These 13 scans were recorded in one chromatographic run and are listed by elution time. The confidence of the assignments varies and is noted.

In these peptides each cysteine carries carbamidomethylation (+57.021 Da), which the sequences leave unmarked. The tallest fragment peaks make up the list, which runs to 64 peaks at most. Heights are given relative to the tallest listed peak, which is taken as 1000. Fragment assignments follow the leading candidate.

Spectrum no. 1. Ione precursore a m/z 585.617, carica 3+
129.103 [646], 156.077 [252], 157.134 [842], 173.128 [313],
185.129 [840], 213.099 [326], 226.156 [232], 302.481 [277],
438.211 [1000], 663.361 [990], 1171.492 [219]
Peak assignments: 156.077 is y1 +H, 213.099 is y2 +G, 438.211 is y4 +PQ, 663.361 is y6 +PK, 185.129 is b2 +IA, 157.134 is a2, 226.156 is PK internal
Interpretation: IAAGGTIDYDDPKPQGH (prob. 0.90)
Mods: none | Explained intensity: 75% | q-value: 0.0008 | Measured neutral mass: 1753.829 Da

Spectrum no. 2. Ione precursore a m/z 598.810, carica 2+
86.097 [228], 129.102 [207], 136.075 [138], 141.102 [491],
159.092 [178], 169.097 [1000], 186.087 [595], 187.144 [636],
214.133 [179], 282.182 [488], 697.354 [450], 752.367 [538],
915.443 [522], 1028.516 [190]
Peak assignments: 752.367 is y7, 1028.516 is y9 +LY, 169.097 is b2 +PA, 282.182 is b3 +L, 141.102 is a2, 86.097 is Imm-L/I, 136.075 is Imm-Y
Interpretation: PALYGAQYSAR (prob. 0.80)
Measured neutral mass: 1195.605 Da

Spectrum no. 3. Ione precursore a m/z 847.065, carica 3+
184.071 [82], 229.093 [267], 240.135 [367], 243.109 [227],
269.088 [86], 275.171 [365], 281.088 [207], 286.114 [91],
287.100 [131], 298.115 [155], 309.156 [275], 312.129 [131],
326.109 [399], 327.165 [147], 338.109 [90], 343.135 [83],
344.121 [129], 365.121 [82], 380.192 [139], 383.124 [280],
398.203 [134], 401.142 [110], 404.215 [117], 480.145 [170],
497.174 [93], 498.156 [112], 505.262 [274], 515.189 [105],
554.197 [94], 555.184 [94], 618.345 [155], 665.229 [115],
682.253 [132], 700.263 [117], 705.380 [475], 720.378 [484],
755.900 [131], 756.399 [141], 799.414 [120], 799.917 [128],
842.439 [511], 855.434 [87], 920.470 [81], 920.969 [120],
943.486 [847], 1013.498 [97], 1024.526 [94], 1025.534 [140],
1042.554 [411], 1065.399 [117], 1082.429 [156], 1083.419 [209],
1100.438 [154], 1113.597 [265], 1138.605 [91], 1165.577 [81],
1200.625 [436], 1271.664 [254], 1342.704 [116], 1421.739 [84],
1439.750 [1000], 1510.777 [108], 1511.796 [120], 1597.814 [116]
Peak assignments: 275.171 is y3 +GAK, 404.215 is y4 +E, 505.262 is y5 +T, 618.345 is y6 +I, 705.380 is y7 +S, 842.439 is y8 +H, 943.486 is y9 +T, 1042.554 is y10 +V, 1113.597 is y11 +A, 1200.625 is y12 +S, 1271.664 is y13 +A, 1342.704 is y14 +A, 1439.750 is y15 +P, 720.378 is y15(2+), 1510.777 is y16 +A, 755.900 is y16(2+), 1597.814 is y17 +S, 799.414 is y17(2+), 920.470 is y19(2+) +NQ, 229.093 is b4, 344.121 is b5 +N(deam), 401.142 is b6 +G, 515.189 is b7 +N, 700.263 is b9 +GQ, 1100.438 is b13, 1025.534 is y10-NH3, 1421.739 is y15-H2O, 326.109 is b5-H2O, 497.174 is b7-H2O, 498.156 is b7-NH3, 554.197 is b8-H2O, 555.184 is b8-NH3, 682.253 is b9-H2O, 1082.429 is b13-H2O, 1083.419 is b13-NH3, 240.135 is APA internal, 243.109 is QN internal, 287.100 is N(deam)GN internal, 327.165 is SAPA internal, 398.203 is PAASA internal, 756.399 is y16(2+) 13C, 799.917 is y17(2+) 13C, 920.969 is y19(2+) 13C
Interpretation: GGGGN(deam)GNGQNQSAPAASAVTHSITEGAK (prob. 0.90); alternatively GGGGNGN(deam)GQNQSAPAASAVTHSITEGAK (prob. 0.05)
The fragments leave the site open.
Mods: deamidation on N5 | Explained intensity: 79% | Measured neutral mass: 2538.173 Da

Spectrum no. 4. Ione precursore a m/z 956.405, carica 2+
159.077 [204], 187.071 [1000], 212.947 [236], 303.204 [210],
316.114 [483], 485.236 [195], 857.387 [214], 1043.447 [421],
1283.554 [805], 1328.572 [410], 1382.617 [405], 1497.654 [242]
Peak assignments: 303.204 is y3 +GVK, 1283.554 is y11, 1382.617 is y12 +V, 1497.654 is y13 +D, 187.071 is b2 +GE, 316.114 is b3 +E, 159.077 is a2
Interpretation: GEEVDVNDTEQYDN(deam)GVK (prob. 0.75); alternatively GEEVDVN(deam)DTEQYDNGVK (prob. 0.10)
The fragments leave the site open.
Measured neutral mass: 1910.795 Da

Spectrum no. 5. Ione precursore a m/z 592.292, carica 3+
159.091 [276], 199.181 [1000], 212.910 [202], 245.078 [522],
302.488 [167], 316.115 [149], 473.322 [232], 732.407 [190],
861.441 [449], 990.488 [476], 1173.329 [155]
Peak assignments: no assignments
Interpretation: no peptide assigned
Measured neutral mass: 1773.854 Da

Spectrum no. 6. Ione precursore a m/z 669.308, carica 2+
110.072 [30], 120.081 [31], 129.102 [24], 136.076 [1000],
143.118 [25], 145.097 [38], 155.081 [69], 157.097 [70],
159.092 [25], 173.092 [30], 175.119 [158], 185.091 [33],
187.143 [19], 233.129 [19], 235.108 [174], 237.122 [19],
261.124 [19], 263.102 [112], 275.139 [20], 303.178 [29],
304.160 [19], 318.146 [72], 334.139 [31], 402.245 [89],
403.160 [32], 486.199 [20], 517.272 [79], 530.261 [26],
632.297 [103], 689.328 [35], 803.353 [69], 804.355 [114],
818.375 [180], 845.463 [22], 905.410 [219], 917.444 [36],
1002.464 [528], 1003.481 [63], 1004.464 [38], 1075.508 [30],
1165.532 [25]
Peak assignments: 175.119 is y1 +R, 303.178 is y2 +Q, 402.245 is y3 +V, 517.272 is y4 +D, 632.297 is y5 +D, 818.375 is y6 +W, 905.410 is y7 +S, 1002.464 is y8 +P, 1165.532 is y9 +Y, 173.092 is b2 +AT, 155.081 is b2-H2O, 318.146 is b3-H2O, 145.097 is a2, 157.097 is PS-CO internal, 185.091 is PS internal, 233.129 is YP-CO internal, 261.124 is YP internal, 486.199 is PSWD internal, 136.076 is Imm-Y, 159.092 is Imm-W
Interpretation: ATYPSWDDVQR (prob. 0.99)
Mods: none | Explained intensity: 74% | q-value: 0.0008 | Measured neutral mass: 1336.601 Da

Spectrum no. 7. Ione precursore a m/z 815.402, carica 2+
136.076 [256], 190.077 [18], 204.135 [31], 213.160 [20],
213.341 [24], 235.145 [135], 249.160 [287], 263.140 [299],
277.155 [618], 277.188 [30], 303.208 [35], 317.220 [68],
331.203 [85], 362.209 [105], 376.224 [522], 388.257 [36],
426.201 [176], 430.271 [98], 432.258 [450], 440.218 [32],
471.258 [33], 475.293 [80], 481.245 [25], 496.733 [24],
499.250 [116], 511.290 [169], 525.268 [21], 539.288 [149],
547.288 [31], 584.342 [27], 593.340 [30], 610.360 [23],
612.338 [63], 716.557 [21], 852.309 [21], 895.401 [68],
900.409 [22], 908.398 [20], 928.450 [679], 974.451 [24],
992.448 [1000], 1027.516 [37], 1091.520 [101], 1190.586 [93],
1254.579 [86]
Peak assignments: 432.258 is y4, 547.288 is y5 +N(deam), 895.401 is y9, 992.448 is y10 +P, 496.733 is y10(2+), 1091.520 is y11 +V, 1254.579 is y12 +Y, 277.155 is b2 +YL, 376.224 is b3 +V, 539.288 is b4 +Y, 928.450 is y10-CH4SO, 974.451 is y10-H2O, 1027.516 is y11-CH4SO, 1190.586 is y12-CH4SO, 249.160 is a2, 511.290 is a4, 213.160 is LV internal, 235.145 is VY-CO internal, 263.140 is VY internal, 362.209 is VYV internal, 475.293 is LVYV internal, 136.076 is Imm-Y
Interpretation: YLVYVPGGSM(ox)N(deam)GISR (prob. 0.90)
Mods: oxidation on M10 and deamidation on N11 | Explained intensity: 83% | Measured neutral mass: 1628.789 Da

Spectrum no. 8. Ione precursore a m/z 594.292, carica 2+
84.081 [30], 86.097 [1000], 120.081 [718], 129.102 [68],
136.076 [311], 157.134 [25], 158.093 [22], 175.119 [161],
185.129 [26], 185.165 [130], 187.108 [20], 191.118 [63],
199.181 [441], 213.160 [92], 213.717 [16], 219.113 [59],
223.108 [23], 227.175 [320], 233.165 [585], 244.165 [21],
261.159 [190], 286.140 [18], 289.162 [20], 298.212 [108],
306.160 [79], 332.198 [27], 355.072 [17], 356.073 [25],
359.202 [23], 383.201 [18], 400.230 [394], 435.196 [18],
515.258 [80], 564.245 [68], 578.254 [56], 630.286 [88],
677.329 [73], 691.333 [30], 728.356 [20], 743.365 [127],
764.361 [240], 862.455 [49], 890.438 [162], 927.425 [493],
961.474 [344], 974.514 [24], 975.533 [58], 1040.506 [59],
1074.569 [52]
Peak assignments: 175.119 is y1 +R, 306.160 is y2 +M, 564.245 is y4 +EE, 677.329 is y5 +L, 764.361 is y6 +S, 927.425 is y7 +Y, 1040.506 is y8 +L, 261.159 is b2 +FL, 158.093 is y1-NH3, 233.165 is a2, 86.097 is Imm-L/I, 120.081 is Imm-F, 136.076 is Imm-Y
Interpretation: FLYSLEEMR (prob. 0.99)
Mods: none | Explained intensity: 56% | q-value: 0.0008 | Measured neutral mass: 1186.569 Da

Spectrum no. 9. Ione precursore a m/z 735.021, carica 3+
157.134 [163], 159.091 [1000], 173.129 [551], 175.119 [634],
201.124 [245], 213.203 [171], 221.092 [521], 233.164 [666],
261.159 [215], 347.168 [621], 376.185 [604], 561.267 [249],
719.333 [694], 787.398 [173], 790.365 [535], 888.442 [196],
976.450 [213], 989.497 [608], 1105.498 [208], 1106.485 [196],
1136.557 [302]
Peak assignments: 175.119 is y1 +R, 347.168 is y3 +GD, 561.267 is y5 +VD, 719.333 is y7 +SA, 790.365 is y8 +A, 976.450 is y9 +W, 1105.498 is y10 +E, 201.124 is b2 +TV, 173.129 is a2, 159.091 is Imm-W
Interpretation: TVAQGEALNNVEWASAVDGDR isolated at M+1 (prob. 0.85)
Mods: none | Explained intensity: 56% | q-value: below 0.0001 | Measured neutral mass: 2202.041 Da (M+1 peak)

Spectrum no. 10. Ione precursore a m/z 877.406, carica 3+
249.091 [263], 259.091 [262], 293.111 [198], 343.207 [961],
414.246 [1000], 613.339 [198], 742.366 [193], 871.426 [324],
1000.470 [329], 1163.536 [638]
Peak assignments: 343.207 is y3 +PAR, 414.246 is y4 +A, 613.339 is y6 +AQ, 871.426 is y8 +EE, 1000.470 is y9 +E, 1163.536 is y10 +Y, 249.091 is b2 +TM(ox), 259.091 is EE internal, 293.111 is YE internal
Interpretation: TM(ox)VYLGLADEEEVYEEEAQAPAR isolated at M+1 (prob. 0.90)
Mods: oxidation on M2 | Explained intensity: 96% | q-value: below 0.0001 | Measured neutral mass: 2629.196 Da (M+1 peak)

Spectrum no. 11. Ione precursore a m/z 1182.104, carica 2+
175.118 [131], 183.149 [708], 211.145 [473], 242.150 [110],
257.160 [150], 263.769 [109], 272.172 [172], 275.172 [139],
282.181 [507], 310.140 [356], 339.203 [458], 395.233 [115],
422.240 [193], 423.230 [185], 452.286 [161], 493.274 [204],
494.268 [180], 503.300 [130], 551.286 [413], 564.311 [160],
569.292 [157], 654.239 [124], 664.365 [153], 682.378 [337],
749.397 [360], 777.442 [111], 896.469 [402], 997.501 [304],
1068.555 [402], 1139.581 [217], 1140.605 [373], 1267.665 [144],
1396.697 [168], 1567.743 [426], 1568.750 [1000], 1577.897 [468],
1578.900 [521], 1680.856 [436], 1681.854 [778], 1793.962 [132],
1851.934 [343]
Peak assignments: 275.172 is y2 +QK, 422.240 is y3 +F, 493.274 is y4 +A, 564.311 is y5 +A, 749.397 is y7 +GQ, 896.469 is y8 +F, 997.501 is y9 +T, 1068.555 is y10 +A, 1139.581 is y11 +A, 1267.665 is y12 +Q, 1567.743 is y15 +GDQ, 1680.856 is y16 +L, 569.292 is b6, 682.378 is b7 +I, 257.160 is y2-H2O, 310.140 is b3-H2O, 423.230 is b4-H2O, 494.268 is b5-H2O, 551.286 is b6-H2O, 664.365 is b7-H2O, 777.442 is b8-H2O, 1851.934 is b19-H2O, 183.149 is PI-CO internal, 211.145 is PI internal, 242.150 is IAG internal, 282.181 is PIA internal, 339.203 is PIAG internal, 452.286 is PIAGI internal, 1568.750 is y15 13C, 1681.854 is y16 13C
Interpretation: ETPIAGILGDQQAATFGQAAFQK isolated at M+1 (prob. 0.55); alternatively ETPIAGILGDQ(deam)QAATFGQAAFQK (prob. 0.25)
Deamidation and a 13C precursor both add about 1 Da.
Measured neutral mass: 2362.193 Da (M+1 peak)

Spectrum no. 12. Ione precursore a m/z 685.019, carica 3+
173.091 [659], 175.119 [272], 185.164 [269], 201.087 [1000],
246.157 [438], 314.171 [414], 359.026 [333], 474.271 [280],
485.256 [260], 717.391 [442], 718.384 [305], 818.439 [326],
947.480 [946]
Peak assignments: 175.119 is y1 +R, 246.157 is y2 +A, 474.271 is y4 +VE, 717.391 is y7 +GSV, 818.439 is y8 +T, 947.480 is y9 +E, 201.087 is b2 +AE, 314.171 is b3 +I, 173.091 is a2
Interpretation: AEIVSFEDLVETGSVVEAR isolated at M+3 (prob. 0.90)
Mods: none | Explained intensity: 80% | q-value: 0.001 | Measured neutral mass: 2052.035 Da (M+3 peak)

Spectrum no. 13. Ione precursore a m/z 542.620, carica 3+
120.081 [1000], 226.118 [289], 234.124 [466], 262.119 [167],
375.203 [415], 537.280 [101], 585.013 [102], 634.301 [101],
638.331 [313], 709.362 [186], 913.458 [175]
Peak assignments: 537.280 is y4, 638.331 is y5 +T, 709.362 is y6 +A, 913.458 is y8 +GF, 262.119 is b2 +NF, 375.203 is b3 +L, 234.124 is a2, 226.118 is PQ internal, 120.081 is Imm-F
Interpretation: NFLIPQGFATAW(kyn)TR (prob. 0.35)
Measured neutral mass: 1624.838 Da

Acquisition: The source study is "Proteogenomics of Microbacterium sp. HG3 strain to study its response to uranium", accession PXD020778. Organism(s): Microbacterium sp. Conditions of this sample: strain: HG3. Protein digestion was performed with trypsin. MS instrument: Q Exactive HF.